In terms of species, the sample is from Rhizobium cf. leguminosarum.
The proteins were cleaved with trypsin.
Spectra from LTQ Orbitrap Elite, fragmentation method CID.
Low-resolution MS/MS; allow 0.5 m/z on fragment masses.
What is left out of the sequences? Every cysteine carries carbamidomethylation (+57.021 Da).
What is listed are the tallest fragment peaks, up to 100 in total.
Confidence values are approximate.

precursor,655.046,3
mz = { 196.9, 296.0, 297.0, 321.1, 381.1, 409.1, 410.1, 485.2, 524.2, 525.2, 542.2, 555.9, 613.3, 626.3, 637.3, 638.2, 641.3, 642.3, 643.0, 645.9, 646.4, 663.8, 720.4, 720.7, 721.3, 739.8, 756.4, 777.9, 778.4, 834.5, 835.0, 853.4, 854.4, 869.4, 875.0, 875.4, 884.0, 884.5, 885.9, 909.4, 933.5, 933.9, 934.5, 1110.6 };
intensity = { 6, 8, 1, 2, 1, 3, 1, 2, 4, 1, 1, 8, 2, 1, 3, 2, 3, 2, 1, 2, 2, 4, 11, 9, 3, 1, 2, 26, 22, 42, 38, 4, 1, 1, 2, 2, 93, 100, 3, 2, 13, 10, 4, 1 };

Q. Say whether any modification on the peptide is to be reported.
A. No reportable modification.

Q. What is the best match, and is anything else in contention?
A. PVVLDLTDLQIDRPQLK - firm

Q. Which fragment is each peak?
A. 884.5: y15 2+, 834.5: y14 2+, 777.9: y13 2+, 933.5: y16 2+, 720.7: y12 2+, 296.0: b3, 555.9: y9 2+, 524.2: b5, 663.8: y11 2+, 853.4: b8, 641.3: y5, 637.3: b6, 409.1: b4, 613.3: y10 2+, 485.2: y4, 642.3: y5 M+1, 525.2: b5 M+1, 854.4: b8 M+1

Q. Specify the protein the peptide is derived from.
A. Probable septum site-determining protein MinC (minC, A0A7W9ZR87, Rhizobium leguminosarum), residues 51 to 67 (shared; other genes: 1).